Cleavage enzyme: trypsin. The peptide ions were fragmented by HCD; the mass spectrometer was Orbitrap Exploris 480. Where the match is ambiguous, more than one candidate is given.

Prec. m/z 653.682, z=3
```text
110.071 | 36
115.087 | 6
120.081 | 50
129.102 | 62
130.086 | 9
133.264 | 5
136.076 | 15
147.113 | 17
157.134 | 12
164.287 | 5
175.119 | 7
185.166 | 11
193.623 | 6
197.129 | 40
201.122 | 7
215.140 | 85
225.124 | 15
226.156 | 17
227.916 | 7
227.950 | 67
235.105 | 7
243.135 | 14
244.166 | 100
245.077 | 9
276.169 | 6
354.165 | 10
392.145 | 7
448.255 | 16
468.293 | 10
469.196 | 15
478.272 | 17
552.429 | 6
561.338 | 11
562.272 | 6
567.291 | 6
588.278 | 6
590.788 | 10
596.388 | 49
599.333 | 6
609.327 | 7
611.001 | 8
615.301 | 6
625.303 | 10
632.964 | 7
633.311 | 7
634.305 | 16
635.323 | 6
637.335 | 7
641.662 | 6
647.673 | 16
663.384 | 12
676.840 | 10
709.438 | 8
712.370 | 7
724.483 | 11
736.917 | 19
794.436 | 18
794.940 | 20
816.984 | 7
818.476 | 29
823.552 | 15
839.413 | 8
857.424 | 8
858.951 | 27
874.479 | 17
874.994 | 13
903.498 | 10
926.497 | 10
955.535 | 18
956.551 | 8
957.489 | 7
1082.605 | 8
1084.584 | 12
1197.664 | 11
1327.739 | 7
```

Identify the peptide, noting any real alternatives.
ELEDFKLQ[+0.9840]HGSILGFPK - near certain, 99%

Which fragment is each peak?
imm(H): 110.071
imm(F): 120.081
y1-H2O: 129.102
y1-NH3: 130.086
y1: 147.113
int SI: 201.122
a2: 215.140
b2-H2O: 225.124
y2-H2O: 226.156
b2: 243.135
y2: 244.166
int ED: 245.077
int FK: 276.169
b3-H2O: 354.165
int EDF: 392.145
y4: 448.255
b4-H2O: 469.196
y9^2: 478.272
y5: 561.338
b9-H2O^2: 562.272
b10-H2O^2: 590.788
y11^2: 599.333
b11-H2O^2: 634.305
precursor-H2O^3: 647.673
y12^2: 663.384
y13^2: 736.917
y14^2: 794.436
y14^2 iso1: 794.940
y8: 818.476
y15^2: 858.951
y9: 955.535
y10: 1084.584
y11: 1197.664

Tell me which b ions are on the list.
b2.

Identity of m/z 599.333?
m/z 599.333 is y11^2: the last 11 residues (LQHGSILGFPK), charge 2+.

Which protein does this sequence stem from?
Glutamate dehydrogenase 1, mitochondrial (Glud1, P26443, Mus musculus), residues 347 to 363; number of other genes with the same peptide: 2.